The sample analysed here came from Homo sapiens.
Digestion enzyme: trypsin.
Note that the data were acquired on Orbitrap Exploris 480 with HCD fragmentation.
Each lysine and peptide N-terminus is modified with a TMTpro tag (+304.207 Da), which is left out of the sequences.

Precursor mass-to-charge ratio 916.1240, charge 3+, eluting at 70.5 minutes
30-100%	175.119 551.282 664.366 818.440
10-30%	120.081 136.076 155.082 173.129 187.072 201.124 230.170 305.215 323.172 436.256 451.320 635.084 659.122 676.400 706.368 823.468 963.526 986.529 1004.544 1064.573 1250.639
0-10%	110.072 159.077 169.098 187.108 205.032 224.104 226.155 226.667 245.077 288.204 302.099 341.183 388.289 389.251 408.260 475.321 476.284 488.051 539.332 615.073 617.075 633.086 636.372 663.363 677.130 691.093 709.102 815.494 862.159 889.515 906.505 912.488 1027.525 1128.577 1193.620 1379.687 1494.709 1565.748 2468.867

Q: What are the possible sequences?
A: {"MDLPGVSIADEGETGM(+15.99)FSLSTIR": 0.99}

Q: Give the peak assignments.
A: 120.081: imm F, 155.082: int(PG), 159.077: int(TG), 169.098: int(VS-H2O), 173.129: int(SI-CO), 175.119: y1, 187.072: int(AD), 187.108: int(VS), 201.124: int(SI), 245.077: int(DE), 288.204: y2, 302.099: int(DEG), 305.215: tag ion, 341.183: int(PGVS), 389.251: y3, 408.260: a1, 436.256: b1, 476.284: y4, 551.282: b2, 636.372: a3, 664.366: b3, 676.400: y6, 818.440: b5, 823.468: y7, 906.505: y8-CH4SO, 963.526: y9-CH4SO, 986.529: b7-H2O, 1004.544: b7, 1027.525: y9, 1064.573: y10-CH4SO, 1128.577: y10, 1193.620: y11-CH4SO, 1250.639: y12-CH4SO, 1379.687: y13-CH4SO, 1494.709: y14-CH4SO, 1565.748: y15-CH4SO

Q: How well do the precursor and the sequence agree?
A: Theoretical m/z 916.1248; mass error -0.9 ppm.

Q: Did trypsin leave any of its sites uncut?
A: It has none.

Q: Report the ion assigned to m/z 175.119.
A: m/z 175.119 is identified as y1, representing the last residue (R), charge 1+.